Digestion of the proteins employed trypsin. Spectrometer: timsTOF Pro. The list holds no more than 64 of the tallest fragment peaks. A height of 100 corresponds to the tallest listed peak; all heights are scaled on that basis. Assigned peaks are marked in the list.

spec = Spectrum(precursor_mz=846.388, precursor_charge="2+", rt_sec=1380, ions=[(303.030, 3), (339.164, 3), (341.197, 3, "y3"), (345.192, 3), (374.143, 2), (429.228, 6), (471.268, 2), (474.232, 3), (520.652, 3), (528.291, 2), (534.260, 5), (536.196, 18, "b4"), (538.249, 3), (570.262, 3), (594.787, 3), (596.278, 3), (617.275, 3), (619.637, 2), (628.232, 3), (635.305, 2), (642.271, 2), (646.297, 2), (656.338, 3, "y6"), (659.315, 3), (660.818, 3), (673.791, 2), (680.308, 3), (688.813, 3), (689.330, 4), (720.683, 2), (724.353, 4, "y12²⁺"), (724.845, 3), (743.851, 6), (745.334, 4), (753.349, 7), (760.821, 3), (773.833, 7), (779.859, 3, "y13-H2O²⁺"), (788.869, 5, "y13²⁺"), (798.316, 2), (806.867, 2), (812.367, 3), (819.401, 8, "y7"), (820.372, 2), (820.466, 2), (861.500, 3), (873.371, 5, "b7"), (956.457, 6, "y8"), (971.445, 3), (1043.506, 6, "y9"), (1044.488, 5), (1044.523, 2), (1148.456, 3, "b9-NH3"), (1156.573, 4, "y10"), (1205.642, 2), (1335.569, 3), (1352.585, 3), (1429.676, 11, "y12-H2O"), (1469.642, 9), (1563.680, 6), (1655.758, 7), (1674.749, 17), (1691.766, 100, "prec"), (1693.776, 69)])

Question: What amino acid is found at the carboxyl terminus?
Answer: K = lysine.

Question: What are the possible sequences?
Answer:
1. DEQYISHYEVSHGK (0.99)

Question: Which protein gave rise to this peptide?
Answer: Complement 4B (Chido blood group) (LOC110506677, A0A8K9V0M4, Oncorhynchus mykiss), residues 1490 to 1503; the same sequence is also encoded elsewhere (other genes: 9).